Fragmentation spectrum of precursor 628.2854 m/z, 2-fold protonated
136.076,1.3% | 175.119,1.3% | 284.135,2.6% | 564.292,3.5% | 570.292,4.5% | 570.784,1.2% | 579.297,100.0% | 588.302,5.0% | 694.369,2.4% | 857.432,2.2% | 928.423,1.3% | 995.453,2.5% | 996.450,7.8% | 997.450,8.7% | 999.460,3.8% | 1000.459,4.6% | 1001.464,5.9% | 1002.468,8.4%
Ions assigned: {"parent-H3PO4++": 579.297, "b5": 694.369, "b6": 857.432, "imm Y": 136.076, "y1": 175.119}
Candidate peptides:
1. (tmtpro)-SSASGYGS(ph)R 0.85
Protein match: SAFB-like transcription modulator (SLTM, Q9NWH9)
Position in protein: 922-930

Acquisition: Organism: Homo sapiens. Sample details: run type: fraction series; extract: Fe-NTA phosphopeptide enrichment; fraction: 21. enzyme=trypsin. Acquired on Orbitrap Ascend with HCD.